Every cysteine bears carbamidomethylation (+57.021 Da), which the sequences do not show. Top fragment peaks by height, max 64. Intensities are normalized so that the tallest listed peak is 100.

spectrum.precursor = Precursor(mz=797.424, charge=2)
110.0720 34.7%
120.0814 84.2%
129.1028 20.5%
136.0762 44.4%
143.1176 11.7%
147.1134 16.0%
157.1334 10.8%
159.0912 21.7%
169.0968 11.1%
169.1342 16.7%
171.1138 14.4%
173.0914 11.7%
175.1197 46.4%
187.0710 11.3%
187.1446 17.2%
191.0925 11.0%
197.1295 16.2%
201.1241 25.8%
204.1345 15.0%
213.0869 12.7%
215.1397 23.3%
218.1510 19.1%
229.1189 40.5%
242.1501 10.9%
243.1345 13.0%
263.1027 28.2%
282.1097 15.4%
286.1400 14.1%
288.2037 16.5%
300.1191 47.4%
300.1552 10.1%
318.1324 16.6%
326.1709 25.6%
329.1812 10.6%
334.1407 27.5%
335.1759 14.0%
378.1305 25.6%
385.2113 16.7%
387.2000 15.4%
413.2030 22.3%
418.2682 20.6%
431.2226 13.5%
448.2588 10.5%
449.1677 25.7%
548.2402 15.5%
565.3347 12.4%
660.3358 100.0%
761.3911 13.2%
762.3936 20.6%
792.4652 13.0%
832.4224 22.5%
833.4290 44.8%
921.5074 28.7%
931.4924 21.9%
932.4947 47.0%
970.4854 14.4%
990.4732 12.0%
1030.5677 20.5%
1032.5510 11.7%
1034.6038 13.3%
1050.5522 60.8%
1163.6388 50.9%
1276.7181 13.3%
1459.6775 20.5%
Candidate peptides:
1. ESTLLEENLFSIAK	firm, 99%
PTMs: none; Theoretical neutral mass: 1592.8298 Da; Share of listed intensity explained: 30%; Bonds covered: 9 of 13; Organism: Streptomyces rimosus; Measured neutral mass: 1592.833 Da; Residues the ladder does not order: E1-T3, N8-L9, S11-I12
Peak labels:
imm. F: 120.08
y9: 1050.55
y10: 1163.64
b3-H2O: 300.12
y8: 921.51
y2-NH3: 201.12
b4-H2O: 413.20
y4: 418.27
y1-H2O: 129.10
y2: 218.15
b3: 318.13
y1: 147.11
y11: 1276.72
y7: 792.47
y5: 565.33

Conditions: Species sampled: Streptomyces rimosus subsp. rimosus. The sample: material: cells. Digestion protease: trypsin. Note that the instrument was Q Exactive HF. The peak lists were processed by MaxQuant, which moves fragments of known charge to their 1+ m/z.